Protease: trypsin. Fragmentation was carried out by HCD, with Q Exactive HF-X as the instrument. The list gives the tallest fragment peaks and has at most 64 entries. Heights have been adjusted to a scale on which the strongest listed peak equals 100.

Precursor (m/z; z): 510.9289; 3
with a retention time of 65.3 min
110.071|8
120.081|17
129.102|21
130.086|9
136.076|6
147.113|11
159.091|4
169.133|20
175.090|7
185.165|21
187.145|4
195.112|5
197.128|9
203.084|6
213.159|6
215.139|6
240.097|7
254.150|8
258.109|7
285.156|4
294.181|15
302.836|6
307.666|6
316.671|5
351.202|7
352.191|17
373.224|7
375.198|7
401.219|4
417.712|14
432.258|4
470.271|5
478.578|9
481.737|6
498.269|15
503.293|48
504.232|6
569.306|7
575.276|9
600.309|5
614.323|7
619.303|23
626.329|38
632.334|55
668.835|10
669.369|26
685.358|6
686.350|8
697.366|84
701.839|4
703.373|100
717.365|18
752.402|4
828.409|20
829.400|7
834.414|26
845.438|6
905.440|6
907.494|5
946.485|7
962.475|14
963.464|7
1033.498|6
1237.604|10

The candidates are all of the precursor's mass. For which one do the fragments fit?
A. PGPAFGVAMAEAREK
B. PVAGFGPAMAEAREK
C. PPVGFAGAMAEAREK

(C)

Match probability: 99%
Fragment ions:
  147.113 y1
  432.258 y3
  503.293 y4
  632.334 y5
  316.671 y5++
  703.373 y6
  352.191 y6++
  834.414 y7
  417.712 y7++
  905.440 y8
  962.475 y9
  481.737 y9++
  1033.498 y10
  1237.604 y12
  619.303 y12++
  668.835 y13++
  717.365 y14++
  478.578 y14+++
  195.112 b2
  294.181 b3
  351.202 b4
  498.269 b5
  569.306 b6
  626.329 b7
  697.366 b8
  828.409 b9
  129.102 y1-H2O
  130.086 y1-NH3
  614.323 y5-H2O
  307.666 y5-H2O++
  685.358 y6-H2O
  686.350 y6-NH3
  669.369 a8
  169.133 internal PV-CO
  175.090 internal AM-CO
  197.128 internal PV
  203.084 internal AM
  254.150 internal PVG
  401.219 internal PVGF
  120.081 imm. F